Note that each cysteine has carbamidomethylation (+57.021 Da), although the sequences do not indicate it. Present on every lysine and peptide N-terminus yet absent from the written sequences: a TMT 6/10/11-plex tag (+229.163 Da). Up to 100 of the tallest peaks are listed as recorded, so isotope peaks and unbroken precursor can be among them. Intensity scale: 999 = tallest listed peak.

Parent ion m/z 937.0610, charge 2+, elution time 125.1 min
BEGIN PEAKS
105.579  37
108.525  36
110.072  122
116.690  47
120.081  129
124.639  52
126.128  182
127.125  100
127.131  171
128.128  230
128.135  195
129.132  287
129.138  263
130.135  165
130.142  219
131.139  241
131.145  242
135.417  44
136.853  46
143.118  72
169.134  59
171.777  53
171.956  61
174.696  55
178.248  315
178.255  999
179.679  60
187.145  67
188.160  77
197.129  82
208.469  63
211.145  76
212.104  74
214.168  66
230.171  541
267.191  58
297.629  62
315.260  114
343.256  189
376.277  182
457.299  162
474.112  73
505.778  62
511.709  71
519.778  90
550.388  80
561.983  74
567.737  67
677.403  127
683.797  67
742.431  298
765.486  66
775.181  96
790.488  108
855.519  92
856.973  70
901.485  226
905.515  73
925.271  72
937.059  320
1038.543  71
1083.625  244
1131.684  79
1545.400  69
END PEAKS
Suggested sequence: INIGDILDLATEK - high
Modified residues: only the fixed ones
Calculated mass: 1872.0974 Da
Error: +5.4 ppm
Explained intensity: 54%
Backbone bonds with an ion: 8 of 12
From protein: Cupin 2 conserved barrel domain protein (Dhaf_1608, B8FPD2)
Residues: 4-16
Organism: Desulfitobacterium hafniense
Observed mass: 1872.107 Da
Order taken from the database: I3-D5, A10-E12
Matched peaks: reporter = 126.13, reporter = 127.13, reporter = 127.13, reporter = 128.13, reporter = 128.14, reporter = 129.13, reporter = 129.14, reporter = 130.14, reporter = 130.14, reporter = 131.14, reporter = 131.15, intact tag = 230.17, a1 = 315.26, b1 = 343.26, y1 = 376.28, b2 = 457.30, y4 = 677.40, b5 = 742.43, y5 = 790.49, b6 = 855.52, y6 = 905.52, precursor(2+) = 937.06, b8 = 1083.63, y8 = 1131.68

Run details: The specimen is from Desulfitobacterium hafniense DCB-2. Experimental condition: strain: DCB-2; material: cells; extract: OFF-Gel peptide fraction; fraction: 01. Proteolysis was carried out with trypsin. Acquisition: HCD on Orbitrap Fusion Lumos.